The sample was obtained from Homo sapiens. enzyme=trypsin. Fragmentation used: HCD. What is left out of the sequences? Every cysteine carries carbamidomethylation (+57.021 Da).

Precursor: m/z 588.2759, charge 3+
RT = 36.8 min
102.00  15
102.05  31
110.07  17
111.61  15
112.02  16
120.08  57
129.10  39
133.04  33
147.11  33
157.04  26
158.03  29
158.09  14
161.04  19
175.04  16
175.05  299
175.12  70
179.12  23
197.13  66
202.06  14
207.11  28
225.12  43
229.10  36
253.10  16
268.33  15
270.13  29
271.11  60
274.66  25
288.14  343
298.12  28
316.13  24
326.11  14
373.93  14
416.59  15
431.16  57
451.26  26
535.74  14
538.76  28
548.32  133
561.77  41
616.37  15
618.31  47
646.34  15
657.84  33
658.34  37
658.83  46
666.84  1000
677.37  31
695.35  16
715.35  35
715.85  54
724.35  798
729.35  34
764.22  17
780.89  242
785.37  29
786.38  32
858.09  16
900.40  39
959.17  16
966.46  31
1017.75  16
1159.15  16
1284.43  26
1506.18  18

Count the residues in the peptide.
It has 13 residues.

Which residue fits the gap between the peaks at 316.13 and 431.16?
gap=115.03; residue=aspartate (D); residue mass=115.03

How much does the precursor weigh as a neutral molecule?
1761.806 Da [(m/z − 1.00728) × 3].

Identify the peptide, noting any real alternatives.
[Acetyl]-CIDPIRCEEPYLR (0.90)

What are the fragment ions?
y1+ 175.12, y3+ 451.26, y4+ 548.32, y4++ 274.66, y5+ 677.37, y8++ 561.77, y9++ 618.31, y10++ 666.84, y11++ 724.35, y12++ 780.89, b2+ 316.13, b3+ 431.16, y1-NH3+ 158.09, y10-H2O++ 657.84, y10-NH3++ 658.34, y11-H2O++ 715.35, y11-NH3++ 715.85, b2-H2O+ 298.12, a1+ 175.05, a2+ 288.14, imm E 102.05, imm C(cam) 133.04

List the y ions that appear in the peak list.
y1, y3, y4, y5, y8, y9, y10, y11 and y12.

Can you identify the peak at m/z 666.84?
m/z 666.84 is y10++: the last 10 residues (PIRCEEPYLR), charge 2+.

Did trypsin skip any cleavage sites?
Missed cleavages: 1; C-terminal to R6.